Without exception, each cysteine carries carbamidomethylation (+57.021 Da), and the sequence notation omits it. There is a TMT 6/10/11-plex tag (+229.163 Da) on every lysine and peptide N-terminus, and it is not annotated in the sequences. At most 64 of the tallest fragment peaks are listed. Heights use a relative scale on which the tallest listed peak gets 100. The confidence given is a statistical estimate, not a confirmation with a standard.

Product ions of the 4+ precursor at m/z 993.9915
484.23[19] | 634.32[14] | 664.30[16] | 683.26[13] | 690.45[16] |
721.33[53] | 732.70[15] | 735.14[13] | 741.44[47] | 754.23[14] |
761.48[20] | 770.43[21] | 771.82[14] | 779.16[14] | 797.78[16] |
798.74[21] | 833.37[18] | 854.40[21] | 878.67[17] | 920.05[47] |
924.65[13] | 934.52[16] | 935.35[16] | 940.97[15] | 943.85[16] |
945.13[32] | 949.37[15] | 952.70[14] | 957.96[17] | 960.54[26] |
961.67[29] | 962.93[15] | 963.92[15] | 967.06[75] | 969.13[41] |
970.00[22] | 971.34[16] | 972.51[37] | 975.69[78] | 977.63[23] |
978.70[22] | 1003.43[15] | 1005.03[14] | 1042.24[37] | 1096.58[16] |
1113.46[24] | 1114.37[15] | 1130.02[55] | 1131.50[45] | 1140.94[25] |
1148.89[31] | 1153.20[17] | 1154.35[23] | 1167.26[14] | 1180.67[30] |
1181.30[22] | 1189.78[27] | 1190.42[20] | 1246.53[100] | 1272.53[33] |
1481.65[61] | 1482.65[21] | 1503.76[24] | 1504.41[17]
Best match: SAVQGPPERDLCGCYSVSSVLPGCAEPWNHGK (fairly high, 90%)
Formula: C165[13C]8H268N46[15N]2O53S3
Calculated monoisotopic mass: 3971.9123 Da
Mass error: +6.2 ppm
From protein: Immunoglobulin heavy constant alpha 1 (IGHA1, P01876)
Neutral mass: 3971.937 Da
Order taken from the database: S1-L11, G13-Y15, S16-V17, V20-L21, P22-G23, C24-A25, P27-K32
Identified fragments: 1246.53 (b(21)²⁺), 1481.65 (y(11)), 741.44 (y(11)²⁺ or a(6)), 1131.50 (b(19)-H2O²⁺), 960.54 (b(15)²⁺), 1140.94 (b(19)²⁺), 1503.76 (b(26)²⁺), 770.43 (b(12)²⁺), 1482.65 (y(11)+i), 484.23 (y(6)²⁺), 664.30 (y(9)²⁺), 934.52 (y(15)²⁺), 1096.58 (y(7)), 690.45 (b(11)²⁺)

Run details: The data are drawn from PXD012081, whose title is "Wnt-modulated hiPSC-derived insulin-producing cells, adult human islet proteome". Sample source (organism): Homo sapiens. Sample details: run type: fraction series; material: hiPSC-derived pancreatic endocrine cells and adult pancreatic islets (mixed in TMT pool); extract: basic pH reversed-phase peptide fraction. The peptides come from proteins digested with trypsin. Instrument used: Orbitrap Fusion. Fragmentation used: CID. Low-resolution MS/MS; allow 0.5 m/z on fragment masses.